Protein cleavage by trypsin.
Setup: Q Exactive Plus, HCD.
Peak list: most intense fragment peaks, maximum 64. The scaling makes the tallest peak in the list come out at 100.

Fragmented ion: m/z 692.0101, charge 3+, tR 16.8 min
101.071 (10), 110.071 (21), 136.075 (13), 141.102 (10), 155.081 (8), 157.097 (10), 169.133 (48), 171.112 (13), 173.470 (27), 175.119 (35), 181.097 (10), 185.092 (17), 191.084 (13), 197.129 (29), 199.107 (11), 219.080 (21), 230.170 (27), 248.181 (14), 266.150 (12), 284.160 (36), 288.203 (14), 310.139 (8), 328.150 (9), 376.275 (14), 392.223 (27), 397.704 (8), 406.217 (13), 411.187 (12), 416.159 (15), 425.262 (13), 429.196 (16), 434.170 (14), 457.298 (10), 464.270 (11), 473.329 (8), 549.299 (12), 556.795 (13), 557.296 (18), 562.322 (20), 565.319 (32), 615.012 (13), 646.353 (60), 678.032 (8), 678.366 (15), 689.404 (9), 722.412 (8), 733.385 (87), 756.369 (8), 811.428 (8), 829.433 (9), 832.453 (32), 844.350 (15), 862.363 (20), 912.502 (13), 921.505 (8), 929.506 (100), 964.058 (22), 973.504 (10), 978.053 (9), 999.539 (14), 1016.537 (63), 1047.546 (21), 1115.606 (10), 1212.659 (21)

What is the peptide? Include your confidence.
M[Oxidation]ASQPTETPVSPVSPTATTR [99%]

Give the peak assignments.
  175.12 y1
  549.30 y5
  646.35 y6
  733.39 y7
  832.45 y8
  929.51 y9
  1016.54 y10
  1115.61 y11
  1212.66 y12
  219.08 b2
  434.17 b4
  862.36 b8
  266.15 y5-H2O^2
  155.08 b2-CH4SO
  416.16 b4-H2O
  844.35 b8-H2O
  191.08 a2
  157.10 SP-CO internal
  169.13 PV-CO internal
  171.11 PT-CO internal
  181.10 PT-H2O internal
  185.09 SP internal
  197.13 PV internal
  199.11 PT internal
  284.16 PVS internal
  310.14 PTE-H2O internal
  328.15 PTE internal
  429.20 PTET internal
  101.07 immonium Q

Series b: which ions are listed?
b2, b4 and b8.

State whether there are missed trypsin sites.
None.

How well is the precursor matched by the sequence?
Against the calculated m/z of 692.0089, the error is +1.8 ppm.